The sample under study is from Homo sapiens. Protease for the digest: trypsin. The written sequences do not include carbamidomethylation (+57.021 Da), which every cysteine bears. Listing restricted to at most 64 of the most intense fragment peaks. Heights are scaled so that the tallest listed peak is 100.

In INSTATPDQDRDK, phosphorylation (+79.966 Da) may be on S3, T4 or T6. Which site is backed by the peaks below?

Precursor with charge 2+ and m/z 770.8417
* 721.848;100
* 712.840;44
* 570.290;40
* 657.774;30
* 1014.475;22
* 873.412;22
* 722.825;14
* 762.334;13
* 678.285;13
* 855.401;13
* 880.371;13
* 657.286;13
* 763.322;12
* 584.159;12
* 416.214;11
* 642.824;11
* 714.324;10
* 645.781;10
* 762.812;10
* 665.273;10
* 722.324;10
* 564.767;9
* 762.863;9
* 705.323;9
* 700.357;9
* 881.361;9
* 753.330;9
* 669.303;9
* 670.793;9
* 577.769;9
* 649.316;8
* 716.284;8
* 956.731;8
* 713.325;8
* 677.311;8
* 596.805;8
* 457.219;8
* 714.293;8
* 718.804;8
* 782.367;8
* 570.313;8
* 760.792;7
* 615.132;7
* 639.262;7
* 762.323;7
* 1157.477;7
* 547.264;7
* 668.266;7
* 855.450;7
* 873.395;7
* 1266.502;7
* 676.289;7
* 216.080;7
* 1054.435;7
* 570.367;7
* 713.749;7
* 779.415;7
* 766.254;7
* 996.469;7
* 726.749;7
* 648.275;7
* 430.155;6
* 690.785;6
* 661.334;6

A modification at T6 accounts for b4 at 416.214 and y8 at 1054.435, whereas one at T4 does not. The assignment to T6 agrees with b4 at 416.214 and y8 at 1054.435, while the assignment to S3 does not. The location is T6: INSTAT(+79.97)PDQDRDK.

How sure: 98%
Marked peaks: 721.848: prec-H3PO4^2, 570.290: b6-H3PO4, 873.412: y7, 855.401: y7-H2O, 416.214: b4, 564.767: y10-H3PO4^2, 714.293: y12^2, 782.367: b8-H3PO4, 762.323: prec-NH3^2, 668.266: b6, 1054.435: y8, 648.275: y11-H2O^2, 661.334: y5